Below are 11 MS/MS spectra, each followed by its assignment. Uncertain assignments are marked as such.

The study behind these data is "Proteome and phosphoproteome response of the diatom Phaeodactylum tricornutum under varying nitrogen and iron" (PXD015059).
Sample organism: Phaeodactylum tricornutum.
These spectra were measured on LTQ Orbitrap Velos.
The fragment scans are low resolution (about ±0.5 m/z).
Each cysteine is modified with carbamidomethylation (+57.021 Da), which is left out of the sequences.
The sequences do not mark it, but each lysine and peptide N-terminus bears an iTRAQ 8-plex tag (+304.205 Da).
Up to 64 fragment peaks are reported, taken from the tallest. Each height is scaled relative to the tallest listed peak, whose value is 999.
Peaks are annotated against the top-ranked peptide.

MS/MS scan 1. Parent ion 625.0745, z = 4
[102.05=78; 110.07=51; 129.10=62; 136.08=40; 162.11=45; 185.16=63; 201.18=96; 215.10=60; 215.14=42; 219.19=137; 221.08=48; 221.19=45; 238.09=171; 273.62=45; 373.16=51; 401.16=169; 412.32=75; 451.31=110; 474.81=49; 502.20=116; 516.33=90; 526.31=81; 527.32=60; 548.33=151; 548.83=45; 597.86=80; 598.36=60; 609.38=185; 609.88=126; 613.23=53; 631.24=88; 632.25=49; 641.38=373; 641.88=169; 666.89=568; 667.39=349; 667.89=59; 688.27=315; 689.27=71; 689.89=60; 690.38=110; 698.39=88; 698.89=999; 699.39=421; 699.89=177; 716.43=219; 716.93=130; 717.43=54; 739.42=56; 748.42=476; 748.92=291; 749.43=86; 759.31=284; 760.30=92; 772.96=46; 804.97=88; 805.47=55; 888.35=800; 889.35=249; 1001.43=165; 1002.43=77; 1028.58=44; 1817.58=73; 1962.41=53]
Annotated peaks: {"b7²⁺": 748.42, "b7-H3PO4²⁺": 699.39, "b5²⁺": 609.38, "b3": 1001.43, "y4²⁺": 451.31, "y3-H3PO4": 690.38, "y8²⁺": 698.39, "y1-H3PO4": 102.05, "b7-H2O²⁺": 739.42}
First choice: S[Phospho]PKTDT[Phospho]PTIKRT[Phospho]
Match confidence: 0.70
Other contenders: SPKT[Phospho]DT[Phospho]PTIKRT[Phospho] (0.25)
Same sequence; the site is what is uncertain.

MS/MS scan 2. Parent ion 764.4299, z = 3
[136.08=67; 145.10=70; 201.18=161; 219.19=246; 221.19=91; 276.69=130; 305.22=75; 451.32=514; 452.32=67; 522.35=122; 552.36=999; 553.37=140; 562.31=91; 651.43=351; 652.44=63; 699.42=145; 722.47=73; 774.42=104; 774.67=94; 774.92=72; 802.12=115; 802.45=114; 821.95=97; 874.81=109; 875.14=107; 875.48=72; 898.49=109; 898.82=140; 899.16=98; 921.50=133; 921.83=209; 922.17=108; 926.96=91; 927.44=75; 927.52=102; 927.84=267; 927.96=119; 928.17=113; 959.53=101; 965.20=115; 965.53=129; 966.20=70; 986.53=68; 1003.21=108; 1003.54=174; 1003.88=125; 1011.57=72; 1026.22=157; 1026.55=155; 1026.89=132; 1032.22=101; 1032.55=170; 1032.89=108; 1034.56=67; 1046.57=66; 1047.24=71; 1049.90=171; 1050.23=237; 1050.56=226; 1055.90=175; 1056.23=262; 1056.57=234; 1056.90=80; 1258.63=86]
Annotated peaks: nothing assigned
First choice: none found

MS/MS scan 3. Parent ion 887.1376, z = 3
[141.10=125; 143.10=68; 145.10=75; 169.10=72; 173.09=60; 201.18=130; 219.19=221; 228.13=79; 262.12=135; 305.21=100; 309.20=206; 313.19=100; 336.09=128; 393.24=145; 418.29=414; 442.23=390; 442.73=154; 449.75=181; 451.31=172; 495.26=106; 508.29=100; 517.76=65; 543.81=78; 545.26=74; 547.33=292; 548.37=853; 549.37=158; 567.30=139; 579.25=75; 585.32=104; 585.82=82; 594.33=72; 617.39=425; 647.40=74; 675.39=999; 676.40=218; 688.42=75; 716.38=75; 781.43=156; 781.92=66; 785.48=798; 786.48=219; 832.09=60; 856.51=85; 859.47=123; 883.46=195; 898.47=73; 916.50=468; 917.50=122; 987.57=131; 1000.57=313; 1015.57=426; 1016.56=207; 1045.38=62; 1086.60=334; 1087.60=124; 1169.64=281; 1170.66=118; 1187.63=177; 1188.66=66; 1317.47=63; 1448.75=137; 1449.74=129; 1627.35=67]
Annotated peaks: {"y3": 675.39, "y6-H3PO4": 916.50, "y7-H3PO4": 1015.57, "b5-H3PO4": 1000.57, "y7-H3PO4 M+1": 1016.56, "y5-H2O": 883.46, "y1": 451.31, "y11²⁺": 781.43, "y10": 1448.75, "y10 M+1": 1449.74, "b2²⁺": 313.19, "y2": 508.29, "y8²⁺": 585.82}
First choice: YRRHT[Phospho]LPT[Phospho]GVLIIS[Phospho]GK
Match confidence: 0.90
Other contenders: Y[Phospho]RRHTLPT[Phospho]GVLIIS[Phospho]GK (0.10)
Same sequence; the site is what is uncertain.

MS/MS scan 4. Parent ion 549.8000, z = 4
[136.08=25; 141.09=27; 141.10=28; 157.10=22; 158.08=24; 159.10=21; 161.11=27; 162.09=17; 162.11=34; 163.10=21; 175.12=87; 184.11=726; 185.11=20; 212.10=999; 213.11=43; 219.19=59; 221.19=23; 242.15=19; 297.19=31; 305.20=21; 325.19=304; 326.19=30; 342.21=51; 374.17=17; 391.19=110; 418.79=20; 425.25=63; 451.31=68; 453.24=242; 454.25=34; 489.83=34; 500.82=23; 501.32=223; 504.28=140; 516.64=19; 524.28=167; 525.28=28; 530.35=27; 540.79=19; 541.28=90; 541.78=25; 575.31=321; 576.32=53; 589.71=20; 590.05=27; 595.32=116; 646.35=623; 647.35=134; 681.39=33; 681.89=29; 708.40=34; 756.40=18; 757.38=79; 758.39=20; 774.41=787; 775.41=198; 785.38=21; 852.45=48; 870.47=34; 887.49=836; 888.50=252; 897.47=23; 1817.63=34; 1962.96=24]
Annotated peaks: {"y8-NH3": 887.49, "b7-H3PO4²⁺": 646.35, "y8-NH3 M+1": 888.50, "y9²⁺ or b3²⁺": 501.32, "y1": 175.12, "y6": 708.40, "y13-H3PO4²⁺": 681.39, "y1-NH3": 158.08, "b4-H3PO4²⁺": 500.82, "y1-H2O": 157.10, "y2-NH3": 305.20}
First choice: KPS[Phospho]PPPPVTTSPM[Oxidation]R
Match confidence: 0.90
Other contenders: KPSPPPPVTTS[Phospho]PM[Oxidation]R (0.05)
Same sequence; the site is what is uncertain.

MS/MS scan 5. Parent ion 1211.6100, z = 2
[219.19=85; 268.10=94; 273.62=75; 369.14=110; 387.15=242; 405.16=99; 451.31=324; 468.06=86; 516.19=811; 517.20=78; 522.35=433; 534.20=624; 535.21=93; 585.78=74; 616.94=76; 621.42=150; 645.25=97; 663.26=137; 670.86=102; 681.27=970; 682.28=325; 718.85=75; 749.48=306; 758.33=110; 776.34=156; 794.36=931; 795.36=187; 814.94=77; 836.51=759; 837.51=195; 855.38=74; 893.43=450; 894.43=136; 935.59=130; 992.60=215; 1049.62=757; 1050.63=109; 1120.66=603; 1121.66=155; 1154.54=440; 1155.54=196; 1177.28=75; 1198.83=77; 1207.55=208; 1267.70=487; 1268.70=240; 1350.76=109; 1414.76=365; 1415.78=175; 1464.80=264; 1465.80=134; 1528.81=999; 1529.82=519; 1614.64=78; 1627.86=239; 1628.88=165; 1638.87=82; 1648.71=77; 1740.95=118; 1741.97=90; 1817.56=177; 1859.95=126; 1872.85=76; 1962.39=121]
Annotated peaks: {"b7-H3PO4": 1528.81, "y3": 681.27, "b3": 1049.62, "b7-H3PO4 M+1": 1529.82, "b2": 893.43, "y3 M+1": 682.28, "y1": 451.31, "y3-H2O": 663.26, "b2 M+1": 894.43, "b3 M+1": 1050.63, "b4-H2O": 1198.83}
First choice: RKRS[Phospho]RSS[Phospho]DDDK
Match confidence: 0.40
Other contenders: RKRSRS[Phospho]S[Phospho]DDDK (0.35); RKRS[Phospho]RS[Phospho]SDDDK (0.20)
Same sequence; the site is what is uncertain.

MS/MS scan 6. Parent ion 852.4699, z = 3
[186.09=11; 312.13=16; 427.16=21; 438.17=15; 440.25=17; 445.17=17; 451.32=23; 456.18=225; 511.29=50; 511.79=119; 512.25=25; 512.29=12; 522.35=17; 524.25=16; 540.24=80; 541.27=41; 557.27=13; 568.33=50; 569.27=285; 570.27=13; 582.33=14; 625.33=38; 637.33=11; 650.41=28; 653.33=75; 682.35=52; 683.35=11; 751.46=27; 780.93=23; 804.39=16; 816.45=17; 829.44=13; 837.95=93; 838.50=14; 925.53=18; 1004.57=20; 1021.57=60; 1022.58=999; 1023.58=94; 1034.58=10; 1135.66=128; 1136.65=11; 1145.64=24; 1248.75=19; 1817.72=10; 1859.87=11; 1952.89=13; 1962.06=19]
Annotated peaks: {"y6": 1022.58, "y7": 1135.66, "y6²⁺": 511.79, "y6 M+1": 1023.58, "y7²⁺": 568.33, "y8²⁺": 625.33, "y1": 451.32, "y8": 1248.75, "y7 M+1": 1136.65}
First choice: EDKIVNLLTT[Phospho]M[Oxidation]AAK
Match confidence: 0.45
Other contenders: EDKIVNLLT[Phospho]TM[Oxidation]AAK (0.35)
Same sequence; the site is what is uncertain.

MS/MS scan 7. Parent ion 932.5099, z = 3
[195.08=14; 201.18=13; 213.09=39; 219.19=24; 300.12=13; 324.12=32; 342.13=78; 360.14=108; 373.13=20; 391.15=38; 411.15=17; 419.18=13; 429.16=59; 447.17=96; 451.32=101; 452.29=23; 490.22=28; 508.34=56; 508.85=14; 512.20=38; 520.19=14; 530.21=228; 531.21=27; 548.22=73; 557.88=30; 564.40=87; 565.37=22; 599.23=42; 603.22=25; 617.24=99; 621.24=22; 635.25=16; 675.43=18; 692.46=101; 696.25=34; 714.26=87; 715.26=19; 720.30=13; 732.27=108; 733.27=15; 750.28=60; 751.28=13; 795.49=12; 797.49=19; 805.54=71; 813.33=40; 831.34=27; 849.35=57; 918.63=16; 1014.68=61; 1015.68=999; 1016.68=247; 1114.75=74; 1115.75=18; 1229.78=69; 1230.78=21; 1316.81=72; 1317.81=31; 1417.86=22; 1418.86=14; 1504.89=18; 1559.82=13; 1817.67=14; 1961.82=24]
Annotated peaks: {"b2-H2O or y2-H2O": 530.21, "b4²⁺": 360.14, "y4-H2O": 732.27, "y1": 451.32, "y3-H2O or b11-H3PO4³⁺": 617.24, "b12-H2O²⁺": 1014.68, "y4": 750.28, "y5": 849.35, "b6²⁺": 490.22, "y1 M+1": 452.29, "y3": 635.25, "y4-H2O M+1": 733.27, "y4 M+1": 751.28}
First choice: SRGNMERIVKS[Phospho]VDSPK
Match confidence: 0.50
Other contenders: SRGNMERIVKSVDS[Phospho]PK (0.45)
Same sequence; the site is what is uncertain.

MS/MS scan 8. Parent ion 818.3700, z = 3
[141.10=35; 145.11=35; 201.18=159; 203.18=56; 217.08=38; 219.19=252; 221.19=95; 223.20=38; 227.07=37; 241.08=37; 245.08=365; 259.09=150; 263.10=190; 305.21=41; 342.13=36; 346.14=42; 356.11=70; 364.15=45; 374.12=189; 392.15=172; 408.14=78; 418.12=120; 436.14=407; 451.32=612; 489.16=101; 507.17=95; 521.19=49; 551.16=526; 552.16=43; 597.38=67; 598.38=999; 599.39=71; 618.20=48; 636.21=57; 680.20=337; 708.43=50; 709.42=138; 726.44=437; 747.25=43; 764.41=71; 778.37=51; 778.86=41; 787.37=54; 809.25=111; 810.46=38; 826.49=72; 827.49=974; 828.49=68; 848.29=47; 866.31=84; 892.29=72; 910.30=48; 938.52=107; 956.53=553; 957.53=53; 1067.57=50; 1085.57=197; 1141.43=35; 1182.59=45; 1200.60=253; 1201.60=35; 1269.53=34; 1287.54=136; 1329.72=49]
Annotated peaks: {"y2": 598.38, "y4": 827.49, "y1": 451.32, "y5": 956.53, "y3": 726.44, "y7": 1200.60, "y6": 1085.57, "a1": 392.15, "y3-NH3": 709.42, "y5-H2O": 938.52, "y11-H3PO4²⁺": 866.31, "y2 M+1": 599.39, "y4 M+1": 828.49, "y5 M+1": 957.53, "y6-H2O": 1067.57, "y3-H2O": 708.43, "y7-H2O": 1182.59, "y7 M+1": 1201.60}
First choice: DFGWDT[Phospho]FDEETQFK
Match confidence: 0.99

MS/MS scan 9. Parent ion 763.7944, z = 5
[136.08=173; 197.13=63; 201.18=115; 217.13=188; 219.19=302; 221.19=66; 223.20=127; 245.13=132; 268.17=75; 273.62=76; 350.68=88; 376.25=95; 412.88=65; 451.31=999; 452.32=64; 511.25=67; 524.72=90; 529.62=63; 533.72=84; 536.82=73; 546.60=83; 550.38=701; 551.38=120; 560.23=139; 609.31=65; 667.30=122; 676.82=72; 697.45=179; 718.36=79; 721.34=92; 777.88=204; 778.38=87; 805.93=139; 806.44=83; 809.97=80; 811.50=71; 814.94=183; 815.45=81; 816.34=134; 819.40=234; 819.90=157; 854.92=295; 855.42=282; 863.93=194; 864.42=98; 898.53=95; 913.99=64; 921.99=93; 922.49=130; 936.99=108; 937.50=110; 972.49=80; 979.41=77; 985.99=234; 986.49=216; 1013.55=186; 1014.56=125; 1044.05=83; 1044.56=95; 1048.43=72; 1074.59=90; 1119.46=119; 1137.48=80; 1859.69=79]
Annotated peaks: nothing assigned
First choice: none found

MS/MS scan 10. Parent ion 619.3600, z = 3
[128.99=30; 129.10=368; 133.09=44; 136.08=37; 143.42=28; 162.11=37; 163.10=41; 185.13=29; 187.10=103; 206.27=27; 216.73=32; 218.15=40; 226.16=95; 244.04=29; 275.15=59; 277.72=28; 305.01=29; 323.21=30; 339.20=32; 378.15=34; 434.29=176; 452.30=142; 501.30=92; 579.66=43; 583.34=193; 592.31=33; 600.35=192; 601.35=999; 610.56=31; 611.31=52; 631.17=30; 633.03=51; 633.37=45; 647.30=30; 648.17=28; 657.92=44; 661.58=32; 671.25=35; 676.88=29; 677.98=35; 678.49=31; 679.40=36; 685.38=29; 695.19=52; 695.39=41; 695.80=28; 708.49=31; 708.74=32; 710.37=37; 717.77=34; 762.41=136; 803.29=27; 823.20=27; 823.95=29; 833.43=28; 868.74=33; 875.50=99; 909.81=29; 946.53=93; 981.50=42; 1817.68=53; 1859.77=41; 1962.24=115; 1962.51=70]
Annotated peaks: nothing assigned
First choice: unknown

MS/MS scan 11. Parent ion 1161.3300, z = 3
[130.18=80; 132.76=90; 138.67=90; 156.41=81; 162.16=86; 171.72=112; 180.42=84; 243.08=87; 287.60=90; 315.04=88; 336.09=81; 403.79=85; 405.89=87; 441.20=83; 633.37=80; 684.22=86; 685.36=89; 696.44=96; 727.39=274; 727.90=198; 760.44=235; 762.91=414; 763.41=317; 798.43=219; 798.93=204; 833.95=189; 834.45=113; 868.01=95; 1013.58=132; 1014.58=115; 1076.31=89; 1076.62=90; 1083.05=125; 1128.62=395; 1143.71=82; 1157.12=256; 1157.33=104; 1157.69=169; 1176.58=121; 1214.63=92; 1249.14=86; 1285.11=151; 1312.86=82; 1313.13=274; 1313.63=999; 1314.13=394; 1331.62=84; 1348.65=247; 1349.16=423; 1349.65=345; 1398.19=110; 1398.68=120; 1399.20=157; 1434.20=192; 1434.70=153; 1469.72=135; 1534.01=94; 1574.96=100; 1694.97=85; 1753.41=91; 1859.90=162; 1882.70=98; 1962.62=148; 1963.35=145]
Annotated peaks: nothing assigned
First choice: unknown